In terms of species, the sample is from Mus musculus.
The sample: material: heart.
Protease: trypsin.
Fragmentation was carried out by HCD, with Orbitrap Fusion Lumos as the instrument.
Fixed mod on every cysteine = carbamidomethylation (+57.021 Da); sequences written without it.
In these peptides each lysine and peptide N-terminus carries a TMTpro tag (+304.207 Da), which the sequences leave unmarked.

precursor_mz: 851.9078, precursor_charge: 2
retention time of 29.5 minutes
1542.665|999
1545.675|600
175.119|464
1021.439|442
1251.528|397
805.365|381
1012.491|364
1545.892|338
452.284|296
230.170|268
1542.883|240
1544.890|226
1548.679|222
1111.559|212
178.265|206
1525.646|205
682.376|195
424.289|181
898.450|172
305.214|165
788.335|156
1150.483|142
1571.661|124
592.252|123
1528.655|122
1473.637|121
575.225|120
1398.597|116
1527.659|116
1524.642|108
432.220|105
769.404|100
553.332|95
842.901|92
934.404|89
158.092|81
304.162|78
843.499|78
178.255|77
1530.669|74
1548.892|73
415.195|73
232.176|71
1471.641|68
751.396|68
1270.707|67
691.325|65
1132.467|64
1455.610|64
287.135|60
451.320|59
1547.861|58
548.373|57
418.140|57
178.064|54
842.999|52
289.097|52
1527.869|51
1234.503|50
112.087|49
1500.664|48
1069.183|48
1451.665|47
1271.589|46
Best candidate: FTESENVCQER (99%)
PTMs: only the fixed ones | Chemical formula: C64[13C]7H112N18[15N]2O26S | Monoisotopic mass: 1701.7953 Da | Intensity explained: 50% | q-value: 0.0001 | Protein: Afamin (Afm, O89020) | Position in protein: 333-343 | Protein's organism: Mus musculus | Measured neutral mass: 1701.801 Da
Labelled peaks: 175.119 (y1) | 1021.439 (y8) | 1251.528 (y10) | 805.365 (y6) | 1012.491 (b6) | 452.284 (b1) | 1111.559 (b7) | 682.376 (b3) | 424.289 (a1) | 898.450 (b5) | 305.214 (whole tag) | 788.335 (y6-NH3) | 1150.483 (y9) | 592.252 (y4) | 575.225 (y4-NH3) | 432.220 (y3) | 769.404 (b4) | 553.332 (b2) | 842.901 (precursor-H2O++) | 934.404 (y7) | 158.092 (y1-NH3) | 304.162 (y2) | 415.195 (y3-NH3) | 751.396 (b4-H2O) | 691.325 (y5) | 1132.467 (y9-H2O) | 287.135 (y2-NH3) | 418.140 (internal CQE) | 289.097 (internal CQ) | 1234.503 (y10-NH3) | 112.087 (imm R-NH3) | 1271.589 (b8)